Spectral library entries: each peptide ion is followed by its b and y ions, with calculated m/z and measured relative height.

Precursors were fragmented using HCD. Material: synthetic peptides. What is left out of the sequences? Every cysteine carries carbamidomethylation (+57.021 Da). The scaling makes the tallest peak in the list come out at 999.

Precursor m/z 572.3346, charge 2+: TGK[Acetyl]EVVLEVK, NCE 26
147.113 | 160 [y1]
159.076 | 90 [b2]
246.181 | 280 [y2]
329.182 | 529 [b3]
375.224 | 180 [y3]
458.225 | 210 [b4]
488.308 | 260 [y4]
493.300 | 689 [y8++]
521.811 | 180 [y9++]
557.293 | 160 [b5]
587.376 | 390 [y5]
656.361 | 110 [b6]
686.445 | 509 [y6]
769.445 | 60 [b7]
815.487 | 999 [y7]
898.488 | 100 [b8]
985.593 | 190 [y8]
997.556 | 50 [b9]
1042.614 | 110 [y9]

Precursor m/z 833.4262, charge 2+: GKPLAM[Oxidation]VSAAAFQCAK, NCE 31
147.113 | 60 [y1]
186.124 | 160 [b2]
218.150 | 70 [y2]
283.176 | 20 [b3]
378.181 | 210 [y3]
396.261 | 40 [b4]
467.298 | 70 [b5]
506.239 | 120 [y4]
614.333 | 20 [b6]
653.308 | 180 [y5]
713.401 | 60 [b7]
724.345 | 200 [y6]
740.868 | 999 [y14++]
795.382 | 230 [y7]
800.433 | 20 [b8]
866.419 | 220 [y8]
871.471 | 20 [b9]
942.508 | 20 [b10]
953.451 | 679 [y9]
1013.545 | 90 [b11]
1052.519 | 330 [y10]
1160.613 | 40 [b12]
1199.555 | 180 [y11]
1270.592 | 220 [y12]
1383.676 | 50 [y13]
1480.729 | 70 [y14]

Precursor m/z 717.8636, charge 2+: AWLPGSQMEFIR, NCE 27
175.119 | 20 [y1]
258.124 | 699 [b2]
371.208 | 110 [b3]
435.271 | 20 [y3]
532.763 | 999 [y9++]
564.314 | 20 [y4]
589.305 | 290 [y10++]
695.354 | 30 [y5]
823.413 | 20 [y6]
910.445 | 40 [y7]
967.467 | 70 [y8]
1064.519 | 939 [y9]
1177.603 | 60 [y10]

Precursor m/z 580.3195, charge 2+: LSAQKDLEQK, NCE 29
147.113 | 240 [y1]
201.123 | 270 [b2]
275.171 | 210 [y2]
400.219 | 70 [b4]
404.214 | 30 [y3]
444.743 | 40 [y7++]
480.261 | 539 [y8++]
517.298 | 160 [y4]
523.777 | 999 [y9++]
528.314 | 40 [b5]
632.325 | 230 [y5]
643.341 | 200 [b6]
756.425 | 70 [b7]
760.420 | 340 [y6]
885.468 | 270 [b8]
888.479 | 190 [y7]
959.516 | 320 [y8]
1013.526 | 110 [b9]
1046.548 | 210 [y9]

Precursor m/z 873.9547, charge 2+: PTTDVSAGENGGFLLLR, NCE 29
175.119 | 70 [y1]
199.108 | 140 [b2]
288.203 | 90 [y2]
300.155 | 60 [b3]
401.287 | 80 [y3]
415.182 | 410 [b4]
514.251 | 350 [b5]
514.371 | 50 [y4]
601.283 | 90 [b6]
617.333 | 20 [y12++]
672.320 | 50 [b7]
718.461 | 20 [y6]
775.482 | 110 [y7]
858.384 | 30 [b9]
889.525 | 170 [y8]
1018.568 | 120 [y9]
1075.589 | 519 [y10]
1146.627 | 400 [y11]
1233.659 | 999 [y12]
1332.727 | 190 [y13]
1447.754 | 130 [y14]
1548.802 | 120 [y15]

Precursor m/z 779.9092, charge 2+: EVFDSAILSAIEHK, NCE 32
147.113 | 60 [y1]
229.118 | 500 [b2]
284.172 | 380 [y2]
376.187 | 50 [b3]
413.214 | 220 [y3]
455.771 | 20 [y8++]
491.214 | 70 [b4]
491.290 | 20 [y9++]
526.298 | 170 [y4]
534.806 | 80 [y10++]
578.246 | 50 [b5]
592.320 | 40 [y11++]
597.336 | 230 [y5]
649.283 | 170 [b6]
665.854 | 240 [y12++]
684.367 | 699 [y6]
715.388 | 20 [y13++]
762.367 | 80 [b7]
797.452 | 999 [y7]
875.451 | 20 [b8]
910.536 | 659 [y8]
981.573 | 380 [y9]
1068.605 | 410 [y10]
1183.632 | 410 [y11]
1330.700 | 480 [y12]

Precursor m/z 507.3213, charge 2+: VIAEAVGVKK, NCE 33
147.113 | 70 [y1]
213.160 | 230 [b2]
275.208 | 90 [y2]
284.197 | 40 [b3]
374.276 | 20 [y3]
401.245 | 50 [y8++]
431.298 | 100 [y4]
457.787 | 80 [y9++]
530.366 | 80 [y5]
601.403 | 150 [y6]
640.366 | 20 [b7]
730.446 | 170 [y7]
801.483 | 999 [y8]
914.567 | 90 [y9]

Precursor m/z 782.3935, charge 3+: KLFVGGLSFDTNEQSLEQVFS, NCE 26
106.050 | 105 [y1]
253.118 | 999 [y2]
352.187 | 35 [y3]
389.255 | 70 [b3]
488.323 | 158 [b4]
583.316 | 53 [b11++]
704.859 | 210 [b13++]
715.450 | 158 [b7]
768.888 | 88 [b14++]
802.482 | 123 [b8]
812.404 | 158 [b15++]
868.946 | 123 [b16++]
933.468 | 245 [b17++]
949.551 | 105 [b9]
997.497 | 298 [b18++]
1047.031 | 350 [b19++]
1064.578 | 123 [b10]
1165.625 | 70 [b11]
1408.711 | 53 [b13]

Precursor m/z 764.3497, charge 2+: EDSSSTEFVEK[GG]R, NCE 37
175.119 | 350 [y1]
245.077 | 180 [b2]
332.109 | 90 [b3]
417.257 | 490 [y2]
546.299 | 539 [y3]
645.368 | 509 [y4]
792.436 | 999 [y5]
921.479 | 639 [y6]
1022.527 | 629 [y7]
1109.559 | 569 [y8]
1196.591 | 250 [y9]
1283.623 | 140 [y10]

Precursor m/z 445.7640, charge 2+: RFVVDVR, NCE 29
175.119 | 100 [y1]
274.187 | 999 [y2]
403.245 | 10 [b3]
502.314 | 20 [b4]
587.351 | 10 [y5]
617.341 | 799 [b5]
716.409 | 20 [b6]
734.420 | 40 [y6]

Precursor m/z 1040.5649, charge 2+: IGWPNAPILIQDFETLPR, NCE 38
171.113 | 22 [b2]
175.119 | 109 [y1]
272.172 | 380 [y2]
357.192 | 87 [b3]
385.256 | 119 [y3]
454.245 | 65 [b4]
486.303 | 293 [y4]
615.346 | 76 [y5]
639.325 | 54 [b6]
721.406 | 22 [y12++]
762.414 | 836 [y6]
877.441 | 261 [y7]
1005.500 | 532 [y8]
1118.584 | 521 [y9]
1231.668 | 478 [y10]
1344.752 | 141 [y11]
1441.805 | 999 [y12]
1512.842 | 152 [y13]
1626.885 | 76 [y14]
1723.938 | 76 [y15]